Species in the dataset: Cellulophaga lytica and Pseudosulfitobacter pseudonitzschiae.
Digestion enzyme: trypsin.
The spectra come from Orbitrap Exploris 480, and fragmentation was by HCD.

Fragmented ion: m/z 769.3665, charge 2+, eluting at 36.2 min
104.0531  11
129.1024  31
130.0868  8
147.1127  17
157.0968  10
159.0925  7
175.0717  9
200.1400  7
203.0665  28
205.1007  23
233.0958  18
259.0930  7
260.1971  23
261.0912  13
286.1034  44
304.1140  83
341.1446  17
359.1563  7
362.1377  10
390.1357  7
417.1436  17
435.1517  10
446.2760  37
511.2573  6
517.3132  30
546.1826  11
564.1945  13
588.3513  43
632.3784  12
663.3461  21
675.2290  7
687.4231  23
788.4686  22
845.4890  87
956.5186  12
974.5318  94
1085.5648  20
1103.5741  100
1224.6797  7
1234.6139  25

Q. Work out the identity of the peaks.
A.
147.1127,y1 +K
260.1971,y2 +L
446.2760,y3 +W
517.3132,y4 +A
588.3513,y5 +A
687.4231,y6 +V
788.4686,y7 +T
845.4890,y8 +G
974.5318,y9 +E
1103.5741,y10 +E
1234.6139,y11 +M
203.0665,b2 +SD
304.1140,b3 +T
435.1517,b4 +M
564.1945,b5 +E
129.1024,y1-H2O
130.0868,y1-NH3
956.5186,y9-H2O
1085.5648,y10-H2O
286.1034,b3-H2O
417.1436,b4-H2O
546.1826,b5-H2O
675.2290,b6-H2O
175.0717,a2
205.1007,int(TM-CO)
233.0958,int(TM)
259.0930,int(EE)
261.0912,int(ME)
362.1377,int(TME)
390.1357,int(MEE)
104.0531,imm(M)
159.0925,imm(W)

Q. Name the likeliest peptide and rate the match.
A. {"SDTMEEGTVAAWLK": "99%"}

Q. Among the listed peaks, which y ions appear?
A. y1, y2, y3, y4, y5, y6, y7, y8, y9, y10 and y11.

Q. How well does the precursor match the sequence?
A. The mass error is +3.5 ppm, as the calculated m/z is 769.3638.

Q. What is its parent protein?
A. Dihydrolipoamide acetyltransferase component of pyruvate dehydrogenase complex (Celly_2072, F0REB8, Cellulophaga lytica), residues 11 to 24.

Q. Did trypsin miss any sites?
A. No site was missed.